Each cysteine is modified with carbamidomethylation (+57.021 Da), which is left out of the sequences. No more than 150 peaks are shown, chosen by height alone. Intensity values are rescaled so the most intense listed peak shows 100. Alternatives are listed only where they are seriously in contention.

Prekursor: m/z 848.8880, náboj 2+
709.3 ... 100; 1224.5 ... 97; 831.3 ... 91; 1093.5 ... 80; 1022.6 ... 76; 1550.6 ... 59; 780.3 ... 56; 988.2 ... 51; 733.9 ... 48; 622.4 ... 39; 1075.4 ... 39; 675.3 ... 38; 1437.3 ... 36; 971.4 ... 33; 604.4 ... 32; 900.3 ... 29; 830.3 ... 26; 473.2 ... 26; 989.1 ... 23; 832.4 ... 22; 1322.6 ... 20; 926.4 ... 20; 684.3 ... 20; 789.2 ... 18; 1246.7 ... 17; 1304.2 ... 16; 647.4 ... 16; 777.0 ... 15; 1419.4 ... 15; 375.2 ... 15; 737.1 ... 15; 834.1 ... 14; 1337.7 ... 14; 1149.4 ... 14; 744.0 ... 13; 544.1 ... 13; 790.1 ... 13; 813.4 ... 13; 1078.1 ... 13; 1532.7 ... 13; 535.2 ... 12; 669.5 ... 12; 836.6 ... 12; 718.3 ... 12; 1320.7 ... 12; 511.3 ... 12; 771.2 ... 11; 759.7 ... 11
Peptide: MVEIMANQASSCDLK
Estimated probability: 99%
Formula: C68H117N19O25S3 | Theoretical neutral mass: 1695.7630 Da | Bond coverage: 11 of 14 | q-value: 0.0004
Annotated peaks: 375.2 [y3] | 473.2 [b4] | 535.2 [y4] | 604.4 [b5] | 622.4 [y5] | 669.5 [y12^2] | 675.3 [b6] | 709.3 [y6] | 733.9 [y13^2] | 780.3 [y7] | 900.3 [b8-17] | 1022.6 [y9] | 1075.4 [b10] | 1093.5 [y10] | 1224.5 [y11] | 1322.6 [b12] | 1337.7 [y12] | 1550.6 [b14]

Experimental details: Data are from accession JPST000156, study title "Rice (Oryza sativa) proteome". Material from Oryza sativa was analysed. Digestion of the proteins employed trypsin. Instrument = LTQ Orbitrap. Expect fragment mass errors of up to 0.5 m/z.